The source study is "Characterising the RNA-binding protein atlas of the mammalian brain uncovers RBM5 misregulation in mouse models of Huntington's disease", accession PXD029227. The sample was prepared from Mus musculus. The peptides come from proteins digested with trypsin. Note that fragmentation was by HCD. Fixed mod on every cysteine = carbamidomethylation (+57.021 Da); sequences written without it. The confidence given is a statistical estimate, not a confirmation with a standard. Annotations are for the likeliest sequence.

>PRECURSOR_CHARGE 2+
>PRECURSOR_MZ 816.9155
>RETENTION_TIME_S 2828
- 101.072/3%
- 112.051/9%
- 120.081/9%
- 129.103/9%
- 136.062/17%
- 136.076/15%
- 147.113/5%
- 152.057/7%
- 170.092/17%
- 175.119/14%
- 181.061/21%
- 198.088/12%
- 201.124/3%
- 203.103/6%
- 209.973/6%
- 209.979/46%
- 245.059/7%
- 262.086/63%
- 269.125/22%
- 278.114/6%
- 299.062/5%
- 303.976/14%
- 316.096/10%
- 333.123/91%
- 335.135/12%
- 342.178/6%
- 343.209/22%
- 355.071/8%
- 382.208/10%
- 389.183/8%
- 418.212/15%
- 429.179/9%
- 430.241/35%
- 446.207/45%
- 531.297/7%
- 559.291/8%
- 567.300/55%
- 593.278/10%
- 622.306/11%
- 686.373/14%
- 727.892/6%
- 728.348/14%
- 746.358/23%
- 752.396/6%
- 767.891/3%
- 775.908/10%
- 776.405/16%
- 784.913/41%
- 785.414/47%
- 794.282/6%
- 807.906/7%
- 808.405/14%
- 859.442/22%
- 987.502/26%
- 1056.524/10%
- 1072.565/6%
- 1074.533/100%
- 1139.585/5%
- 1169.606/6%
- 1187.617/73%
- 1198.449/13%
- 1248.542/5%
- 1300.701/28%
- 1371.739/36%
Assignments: no assignments
Sequence: no confident match
Neutral mass: 1631.816 Da